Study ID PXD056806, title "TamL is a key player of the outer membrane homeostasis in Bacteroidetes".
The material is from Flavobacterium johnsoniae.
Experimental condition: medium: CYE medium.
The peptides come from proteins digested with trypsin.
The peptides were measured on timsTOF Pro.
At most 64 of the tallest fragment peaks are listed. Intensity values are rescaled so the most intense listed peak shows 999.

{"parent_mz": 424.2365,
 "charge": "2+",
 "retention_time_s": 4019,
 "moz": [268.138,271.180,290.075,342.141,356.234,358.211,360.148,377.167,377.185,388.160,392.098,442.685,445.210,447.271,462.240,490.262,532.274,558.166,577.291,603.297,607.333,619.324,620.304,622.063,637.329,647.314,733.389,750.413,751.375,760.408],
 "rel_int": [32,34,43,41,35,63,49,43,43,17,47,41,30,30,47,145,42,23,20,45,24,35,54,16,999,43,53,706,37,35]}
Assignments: 637.329 y5, 750.413 y6, 490.262 y4, 358.211 b3, 620.304 y5-NH3, 733.389 y6-NH3, 360.148 y3-NH3, 619.324 y5-H2O
Plausible peptides:
1. PIFISDR, very high
Mods: none; Chemical formula: C39H62N10O11; Calculated monoisotopic mass: 846.4600 Da; Mass error: -1.8 ppm; Cleavages seen: 3 of 6; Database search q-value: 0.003; From protein: Predicted thiol-disulfide oxidoreductase YuxK, DCC family (SAMN05444388_11071, A0A1M5SNP4); Position in protein: 100-106; Protein's organism: Flavobacterium johnsoniae; Measured neutral mass: 846.458 Da